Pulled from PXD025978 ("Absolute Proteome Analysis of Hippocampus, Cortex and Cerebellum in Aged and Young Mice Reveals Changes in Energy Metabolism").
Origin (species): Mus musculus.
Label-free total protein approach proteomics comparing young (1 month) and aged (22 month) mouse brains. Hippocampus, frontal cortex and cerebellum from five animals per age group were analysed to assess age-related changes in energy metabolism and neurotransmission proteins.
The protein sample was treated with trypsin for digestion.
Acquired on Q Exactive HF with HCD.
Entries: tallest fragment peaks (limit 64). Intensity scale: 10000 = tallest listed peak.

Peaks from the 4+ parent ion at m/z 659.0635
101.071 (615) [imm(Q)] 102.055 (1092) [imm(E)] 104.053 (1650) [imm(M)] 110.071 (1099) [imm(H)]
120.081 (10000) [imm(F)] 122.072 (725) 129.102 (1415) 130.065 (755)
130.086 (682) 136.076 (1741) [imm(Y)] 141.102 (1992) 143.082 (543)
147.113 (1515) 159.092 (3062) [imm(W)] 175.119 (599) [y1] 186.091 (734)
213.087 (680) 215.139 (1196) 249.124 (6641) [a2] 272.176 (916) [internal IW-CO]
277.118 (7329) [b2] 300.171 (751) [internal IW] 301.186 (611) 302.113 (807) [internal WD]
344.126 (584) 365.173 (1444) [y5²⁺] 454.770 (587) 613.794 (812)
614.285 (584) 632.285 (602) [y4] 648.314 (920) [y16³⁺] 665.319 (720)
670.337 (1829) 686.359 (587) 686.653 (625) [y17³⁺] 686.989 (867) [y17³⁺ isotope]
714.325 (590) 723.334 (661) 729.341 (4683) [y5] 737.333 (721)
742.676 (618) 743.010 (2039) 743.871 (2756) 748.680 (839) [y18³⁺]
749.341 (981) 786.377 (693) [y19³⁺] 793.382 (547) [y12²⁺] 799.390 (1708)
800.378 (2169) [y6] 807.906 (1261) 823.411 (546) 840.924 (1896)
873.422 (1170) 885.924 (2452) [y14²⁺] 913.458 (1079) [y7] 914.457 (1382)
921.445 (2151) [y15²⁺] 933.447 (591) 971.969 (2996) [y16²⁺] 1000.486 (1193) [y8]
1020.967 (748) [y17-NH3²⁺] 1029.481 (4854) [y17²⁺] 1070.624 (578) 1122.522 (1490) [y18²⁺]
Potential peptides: {"FEIWDTAGQERYHSLAPMYYR": "99%"}
Calculated monoisotopic mass: 2632.2169 Da; Intensity explained: 66%; Order not fixed by the main ion series: F1-E2, G8-Q9, E10-H13, M18-Y20